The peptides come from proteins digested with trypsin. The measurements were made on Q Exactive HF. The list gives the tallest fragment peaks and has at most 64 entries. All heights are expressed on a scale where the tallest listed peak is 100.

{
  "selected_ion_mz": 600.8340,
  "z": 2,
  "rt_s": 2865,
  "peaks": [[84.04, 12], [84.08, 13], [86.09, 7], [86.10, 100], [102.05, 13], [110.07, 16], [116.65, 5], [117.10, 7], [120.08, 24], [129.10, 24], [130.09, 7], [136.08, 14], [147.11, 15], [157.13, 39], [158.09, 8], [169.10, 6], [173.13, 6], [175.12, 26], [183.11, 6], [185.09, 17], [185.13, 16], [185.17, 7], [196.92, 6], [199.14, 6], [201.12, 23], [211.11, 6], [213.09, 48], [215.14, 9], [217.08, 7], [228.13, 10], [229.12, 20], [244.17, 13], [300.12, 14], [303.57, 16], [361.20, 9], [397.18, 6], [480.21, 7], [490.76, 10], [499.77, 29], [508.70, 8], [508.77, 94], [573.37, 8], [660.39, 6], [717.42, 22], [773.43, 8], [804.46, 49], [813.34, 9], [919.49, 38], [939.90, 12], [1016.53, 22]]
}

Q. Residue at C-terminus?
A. R, that is, arginine.

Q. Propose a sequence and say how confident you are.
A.
1. ALPDSGSTALLR	very high

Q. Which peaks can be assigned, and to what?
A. 175.12 is y1, 573.37 is y5, 717.42 is y7, 804.46 is y8, 919.49 is y9, 1016.53 is y10, 508.77 is y10++, 185.13 is b2, 158.09 is y1-NH3, 499.77 is y10-H2O++, 157.13 is a2, 185.09 is int PD-CO, 213.09 is int PD, 300.12 is int PDS, 86.10 is immonium L/I

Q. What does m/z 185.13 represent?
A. The peak at m/z 185.13 comes from b2, that is, the first 2 residues (AL), charge 1+.

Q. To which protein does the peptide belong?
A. Periplakin (PPL, F1N2K8), residues 688 to 699.